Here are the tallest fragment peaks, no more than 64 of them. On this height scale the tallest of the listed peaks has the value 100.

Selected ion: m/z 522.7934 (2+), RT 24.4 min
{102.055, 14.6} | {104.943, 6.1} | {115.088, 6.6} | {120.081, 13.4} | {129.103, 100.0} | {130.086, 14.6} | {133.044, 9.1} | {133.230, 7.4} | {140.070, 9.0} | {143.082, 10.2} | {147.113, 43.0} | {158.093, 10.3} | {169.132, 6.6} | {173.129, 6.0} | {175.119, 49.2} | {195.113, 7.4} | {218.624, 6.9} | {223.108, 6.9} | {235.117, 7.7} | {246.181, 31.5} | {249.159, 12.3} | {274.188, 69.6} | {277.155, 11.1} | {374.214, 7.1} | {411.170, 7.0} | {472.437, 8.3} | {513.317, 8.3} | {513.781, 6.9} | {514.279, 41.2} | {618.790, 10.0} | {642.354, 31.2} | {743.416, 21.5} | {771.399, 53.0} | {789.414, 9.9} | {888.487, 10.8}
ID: RVSAVEEVR
Confidence in the match: 99%
Error: -0.1 ppm
Backbone bonds with an ion: 6 of 8
Source protein: ADP-ribosylation factor-binding protein GGA2 (GGA2, Q9UJY4)
Residues: 231-239
Observed mass: 1043.572 Da
Order taken from the database: S3-V5
Marked peaks:
102.06,immonium E
158.09,y1-NH3+
175.12,y1+
274.19,y2+
513.32,b5+
513.78,precursor-H2O++
514.28,precursor-NH3++
642.35,b6+
771.40,b7+
789.41,y7+
888.49,y8+

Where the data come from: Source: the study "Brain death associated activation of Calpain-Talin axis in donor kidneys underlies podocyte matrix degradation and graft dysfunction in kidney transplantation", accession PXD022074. Species: Homo sapiens. Conditions of this sample: run type: fraction series; material: kidney cortex biopsy, pooled; fraction: gel slice 11. The proteins had been digested by trypsin. Note that the instrument was Q Exactive HF.